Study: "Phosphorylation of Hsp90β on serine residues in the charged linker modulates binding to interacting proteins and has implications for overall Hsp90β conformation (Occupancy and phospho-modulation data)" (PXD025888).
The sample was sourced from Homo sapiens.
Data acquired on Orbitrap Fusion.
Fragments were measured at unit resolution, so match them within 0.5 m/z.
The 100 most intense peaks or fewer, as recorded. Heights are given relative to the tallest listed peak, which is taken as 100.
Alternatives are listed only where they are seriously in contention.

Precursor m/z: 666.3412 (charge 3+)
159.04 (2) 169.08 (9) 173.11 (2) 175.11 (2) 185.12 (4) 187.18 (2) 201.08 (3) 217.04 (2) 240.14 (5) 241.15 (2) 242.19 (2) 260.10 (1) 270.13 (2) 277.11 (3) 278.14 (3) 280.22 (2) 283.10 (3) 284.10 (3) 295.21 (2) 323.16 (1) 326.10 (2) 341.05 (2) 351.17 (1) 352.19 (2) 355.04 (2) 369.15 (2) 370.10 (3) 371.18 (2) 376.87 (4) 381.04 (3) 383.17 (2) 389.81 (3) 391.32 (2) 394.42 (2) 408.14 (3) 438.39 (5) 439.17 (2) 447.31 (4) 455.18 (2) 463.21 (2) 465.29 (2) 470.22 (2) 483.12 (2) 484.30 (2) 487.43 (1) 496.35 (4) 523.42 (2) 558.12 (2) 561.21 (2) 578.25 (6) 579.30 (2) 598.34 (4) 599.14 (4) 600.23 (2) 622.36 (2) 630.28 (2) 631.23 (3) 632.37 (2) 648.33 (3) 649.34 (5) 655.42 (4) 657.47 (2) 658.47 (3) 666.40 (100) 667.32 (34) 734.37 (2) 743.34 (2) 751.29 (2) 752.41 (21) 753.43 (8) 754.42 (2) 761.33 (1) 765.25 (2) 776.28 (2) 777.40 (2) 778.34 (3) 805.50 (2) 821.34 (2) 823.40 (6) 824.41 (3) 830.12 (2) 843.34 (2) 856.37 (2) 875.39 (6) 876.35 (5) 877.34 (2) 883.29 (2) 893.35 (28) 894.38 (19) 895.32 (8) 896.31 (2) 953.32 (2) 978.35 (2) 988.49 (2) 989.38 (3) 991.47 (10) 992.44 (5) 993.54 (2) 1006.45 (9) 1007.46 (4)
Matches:
- QR(+10.01)PADAEDLPAAPGQSIDK(+8.01) [near certain, 99%]
PTMs: a heavy SILAC label on R2 and a heavy SILAC label on K19
Chemical formula: C71[13C]12H135N19[15N]6O31
Share of listed intensity explained: 34%
Bonds covered: 14 of 18
Source protein: eEF1A lysine and N-terminal methyltransferase (METTL13, Q8N6R0)
Location: 448-466
Taxon: Homo sapiens
Observed mass: 1996.002 Da
Order not shown by the fragments: Q1-R2, P3-A4, P10-A11, D18-K19
Ions assigned: 893.35 (b(8)) | 752.41 (y(7)) | 991.47 (y(10)) | 1006.45 (b(9)) | 753.43 (y(7) iso1) | 578.25 (b(5)) | 823.40 (y(8)) | 875.39 (b(8)-H2O) | 992.44 (y(10) iso1) | 649.34 (b(6)) | 1007.46 (b(9) iso1) | 496.35 (y(10)(2+)) | 655.42 (y(6)) | 598.34 (y(5)) | 376.87 (y(7)(2+)) | 447.31 (b(8)(2+)) | 778.34 (b(7)) | 824.41 (y(8) iso1) | 277.11 (b(2)-H2O) | 389.81 (b(7)(2+)) | 631.23 (b(6)-H2O) | 270.13 (y(2)) | 470.22 (y(4)) | 295.21 (b(2)) | 988.49 (b(9)-H2O) | 383.17 (y(3)) | 579.30 (b(5) iso1) | 734.37 (y(7)-H2O) | 561.21 (b(5)-NH3) | 463.21 (b(4)) | 761.33 (b(7)-NH3)